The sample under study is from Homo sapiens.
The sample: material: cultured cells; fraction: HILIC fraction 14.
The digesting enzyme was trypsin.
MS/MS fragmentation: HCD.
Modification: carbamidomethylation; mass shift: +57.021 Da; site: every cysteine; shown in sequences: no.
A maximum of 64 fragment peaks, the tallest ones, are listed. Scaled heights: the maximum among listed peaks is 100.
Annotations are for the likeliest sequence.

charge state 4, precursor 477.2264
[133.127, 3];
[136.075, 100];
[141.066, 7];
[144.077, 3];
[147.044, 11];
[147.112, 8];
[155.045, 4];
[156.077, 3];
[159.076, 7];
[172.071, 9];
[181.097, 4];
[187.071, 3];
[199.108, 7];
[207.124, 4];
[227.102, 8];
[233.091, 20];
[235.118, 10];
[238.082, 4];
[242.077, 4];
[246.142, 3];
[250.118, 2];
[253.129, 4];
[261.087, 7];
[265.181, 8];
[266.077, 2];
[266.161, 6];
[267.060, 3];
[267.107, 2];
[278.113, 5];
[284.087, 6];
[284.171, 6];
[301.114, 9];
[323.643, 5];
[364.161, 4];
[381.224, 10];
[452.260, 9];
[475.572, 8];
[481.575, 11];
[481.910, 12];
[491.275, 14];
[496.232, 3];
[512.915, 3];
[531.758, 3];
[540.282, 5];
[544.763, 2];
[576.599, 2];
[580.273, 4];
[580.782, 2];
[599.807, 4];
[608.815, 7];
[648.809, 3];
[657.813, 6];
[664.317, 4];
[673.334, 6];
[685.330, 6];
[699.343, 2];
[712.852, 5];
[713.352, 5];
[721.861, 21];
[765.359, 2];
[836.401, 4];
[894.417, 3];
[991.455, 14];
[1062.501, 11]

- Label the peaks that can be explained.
  - 136.075: immonium Y
- 144.077: internal NG-CO
- 147.112: y1
- 159.076: internal GE-CO
- 172.071: internal NG
- 187.071: internal GE
- 199.108: internal EP-CO
- 207.124: internal PH-CO
- 227.102: internal EP
- 235.118: internal PH
- 250.118: a2
- 261.087: b2-NH3
- 266.161: y2-H2O
- 267.107: internal EH
- 278.113: b2
- 284.171: y2
- 301.114: internal NGE
- 364.161: internal PEH
- 381.224: y3
- 452.260: y4
- 481.575: y12 3+
- 481.910: y12 3+ iso1
- 540.282: y9 2+
- 599.807: y10-H2O 2+
- 608.815: y10 2+
- 673.334: y11 2+
- 712.852: y12-H2O 2+
- 713.352: y12-NH3 2+
- 721.861: y12 2+

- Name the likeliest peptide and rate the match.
  YNGEPEHIERNDAPHK (prob. 99%)

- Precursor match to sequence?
  By calculation the m/z is 477.2264, which means an error of 0.0 ppm.

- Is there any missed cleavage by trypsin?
  The number of missed sites is 1: after R10.

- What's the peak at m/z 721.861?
  The peak at m/z 721.861 is assigned to y12 2+, which represents the last 12 residues (PEHIERNDAPHK), charge 2+.